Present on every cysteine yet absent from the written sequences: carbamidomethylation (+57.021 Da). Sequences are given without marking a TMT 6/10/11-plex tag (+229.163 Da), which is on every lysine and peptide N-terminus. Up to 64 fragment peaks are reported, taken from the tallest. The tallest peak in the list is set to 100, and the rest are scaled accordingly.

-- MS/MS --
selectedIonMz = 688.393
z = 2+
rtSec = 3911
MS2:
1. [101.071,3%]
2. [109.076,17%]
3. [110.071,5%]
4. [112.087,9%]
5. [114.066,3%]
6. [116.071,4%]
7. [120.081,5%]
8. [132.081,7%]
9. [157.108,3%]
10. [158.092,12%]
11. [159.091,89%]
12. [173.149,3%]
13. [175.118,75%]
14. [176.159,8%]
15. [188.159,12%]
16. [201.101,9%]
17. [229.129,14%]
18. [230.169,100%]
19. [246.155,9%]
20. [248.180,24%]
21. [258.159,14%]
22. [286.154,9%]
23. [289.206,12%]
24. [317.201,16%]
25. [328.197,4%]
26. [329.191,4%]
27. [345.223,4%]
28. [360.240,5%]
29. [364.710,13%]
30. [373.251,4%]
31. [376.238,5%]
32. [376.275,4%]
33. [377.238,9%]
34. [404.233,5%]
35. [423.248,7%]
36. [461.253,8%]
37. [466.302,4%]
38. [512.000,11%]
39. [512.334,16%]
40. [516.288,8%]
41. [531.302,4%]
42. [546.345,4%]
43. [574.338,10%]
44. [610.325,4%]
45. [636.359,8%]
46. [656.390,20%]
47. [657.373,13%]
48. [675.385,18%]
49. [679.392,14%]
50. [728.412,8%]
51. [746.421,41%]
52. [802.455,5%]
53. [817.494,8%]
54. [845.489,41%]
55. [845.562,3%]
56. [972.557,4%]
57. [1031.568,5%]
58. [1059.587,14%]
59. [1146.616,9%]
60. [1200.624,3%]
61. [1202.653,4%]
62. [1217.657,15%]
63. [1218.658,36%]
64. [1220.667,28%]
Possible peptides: {"SSGLTAVWVAR": "99%"}
Monoisotopic mass: 1374.7822 Da | Share of listed intensity explained: 65% | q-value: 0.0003 | From protein: Coatomer subunit alpha (Copa, Q8CIE6) | Position in protein: 413-423 | Taxon: Mus musculus | Precursor neutral mass: 1374.771 Da
Fragment ions: 175.118 [y1], 246.155 [y2], 345.223 [y3], 531.302 [y4], 802.455 [y7], 972.557 [y9], 1059.587 [y10], 317.201 [b1], 404.233 [b2], 461.253 [b3], 574.338 [b4], 675.385 [b5], 746.421 [b6], 845.489 [b7], 1031.568 [b8], 157.108 [y1-H2O], 158.092 [y1-NH3], 229.129 [y2-NH3], 328.197 [y3-NH3], 657.373 [b5-H2O], 728.412 [b6-H2O], 289.206 [a1], 376.238 [a2], 546.345 [a4], 817.494 [a7], 679.392 [parent-H2O(2+)], 258.159 [internal-VW-CO], 286.154 [internal-VW], 112.087 [imm R-NH3], 159.091 [imm W], 230.169 [tag ion]

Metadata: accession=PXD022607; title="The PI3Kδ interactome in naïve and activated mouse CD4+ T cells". Organism: Mus musculus. Experimental condition: material: CD4+ T cell blasts; extract: streptavidin affinity purification; mixed: p110δ-AviTag vs control pull-down, unstimulated vs TCR-stimulated. The protease used was trypsin. MS/MS on Q Exactive Plus, fragmentation by HCD.